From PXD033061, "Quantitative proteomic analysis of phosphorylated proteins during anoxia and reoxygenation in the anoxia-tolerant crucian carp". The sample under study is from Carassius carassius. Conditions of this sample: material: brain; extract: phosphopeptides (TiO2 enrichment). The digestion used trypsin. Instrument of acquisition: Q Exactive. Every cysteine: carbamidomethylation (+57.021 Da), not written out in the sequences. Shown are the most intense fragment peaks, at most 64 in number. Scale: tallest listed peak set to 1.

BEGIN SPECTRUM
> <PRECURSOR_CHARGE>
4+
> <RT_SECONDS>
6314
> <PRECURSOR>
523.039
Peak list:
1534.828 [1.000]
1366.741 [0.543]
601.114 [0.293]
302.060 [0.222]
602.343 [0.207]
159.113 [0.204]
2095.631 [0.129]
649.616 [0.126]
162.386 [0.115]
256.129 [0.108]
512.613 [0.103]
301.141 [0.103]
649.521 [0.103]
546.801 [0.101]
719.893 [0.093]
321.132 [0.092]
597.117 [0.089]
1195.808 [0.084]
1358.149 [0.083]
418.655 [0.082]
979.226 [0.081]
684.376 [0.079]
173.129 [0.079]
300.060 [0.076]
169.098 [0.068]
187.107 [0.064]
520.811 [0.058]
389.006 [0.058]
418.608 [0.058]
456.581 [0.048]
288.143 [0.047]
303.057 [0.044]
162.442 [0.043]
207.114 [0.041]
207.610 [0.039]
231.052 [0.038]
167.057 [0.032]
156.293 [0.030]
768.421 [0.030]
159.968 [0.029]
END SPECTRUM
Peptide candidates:
  SVSIPAPAYYAHLVAFRAR [fairly confident]
Mods: none
Calculated monoisotopic mass: 2088.1269 Da
Explained intensity: 46%
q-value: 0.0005
Measured neutral mass: 2088.127 Da
Order taken from the database: S1-V2, S3-A6, P7-A8, A11-R19
Assignments: 159.113 [a2] | 169.098 [b2-H2O] | 187.107 [b2] | 256.129 [b3-H2O] | 520.811 [y9(2+)] | 602.343 [y10(2+)] | 1366.741 [y11] | 1534.828 [y13]